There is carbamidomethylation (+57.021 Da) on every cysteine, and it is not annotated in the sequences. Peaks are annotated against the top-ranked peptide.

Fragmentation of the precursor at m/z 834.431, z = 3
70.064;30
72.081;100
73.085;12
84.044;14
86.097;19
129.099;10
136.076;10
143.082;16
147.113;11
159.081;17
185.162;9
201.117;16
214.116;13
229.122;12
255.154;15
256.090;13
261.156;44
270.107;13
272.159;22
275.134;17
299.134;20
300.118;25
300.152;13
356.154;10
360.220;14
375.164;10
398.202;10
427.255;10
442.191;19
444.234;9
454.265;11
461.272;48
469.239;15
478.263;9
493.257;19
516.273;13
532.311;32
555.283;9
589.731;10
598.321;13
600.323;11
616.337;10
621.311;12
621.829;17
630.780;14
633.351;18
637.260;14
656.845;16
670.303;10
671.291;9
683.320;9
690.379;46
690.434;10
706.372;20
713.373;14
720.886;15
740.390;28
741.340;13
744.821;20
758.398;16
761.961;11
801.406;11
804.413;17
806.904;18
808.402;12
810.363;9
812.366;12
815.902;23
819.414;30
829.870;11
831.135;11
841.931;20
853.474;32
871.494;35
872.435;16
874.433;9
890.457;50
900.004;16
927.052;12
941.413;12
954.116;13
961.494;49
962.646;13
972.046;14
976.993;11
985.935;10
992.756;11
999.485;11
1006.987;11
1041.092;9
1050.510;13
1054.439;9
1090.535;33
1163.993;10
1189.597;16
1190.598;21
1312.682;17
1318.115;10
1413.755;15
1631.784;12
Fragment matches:
- y1 +K, 147.113
- y2 +N, 261.156
- y3 +V, 360.220
- y4 +T, 461.272
- y5 +A, 532.311
- y6 +T, 633.351
- y7 +G, 690.379
- y8 +E, 819.414
- y9 +A, 890.457
- y10 +A, 961.494
- y11 +E, 1090.535
- y12 +V, 1189.597
- y17^2+, 815.902
- y18^2+ +L, 872.435
- b3 +GLT, 272.159
- b7, 616.337
- b9 +AA, 758.398
- b10 +L, 871.494
- b15, 1312.682
- y8-H2O, 801.406
- y13-H2O^2+, 621.829
- y17-H2O^2+, 806.904
- y22-NH3^2+, 1006.987
- y23-NH3^2+, 1050.510
- b5-H2O, 454.265
- b7-H2O, 598.321
- b9-H2O, 740.390
- b10-H2O, 853.474
- internal AA, 143.082
- internal VN, 214.116
- internal PSD, 300.118
- internal PSDAA, 442.191
- immonium P, 70.064
- immonium V, 72.081
- immonium E-H2O, 84.044
- immonium L/I, 86.097
- immonium V M+1, 73.085
- y12 M+1, 1190.598
Proposed sequence: GLTLSGSAALPSDAAVEAAEGTATVNK, high, 99%
Mods: none
Chemical formula: C105H177N29O41
Calculated monoisotopic mass: 2500.2657 Da
Matched intensity: 55%
Bond coverage: 16 of 26
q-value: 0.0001
Source protein: Hsp20 type chaperone (hsp20, I3R2I7)
Organism: Haloferax mediterranei

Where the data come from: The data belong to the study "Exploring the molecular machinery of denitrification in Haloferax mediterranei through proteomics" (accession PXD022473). Sample origin: Haloferax mediterranei ATCC 33500. The protein sample was treated with trypsin for digestion. Spectra were acquired by CID fragmentation.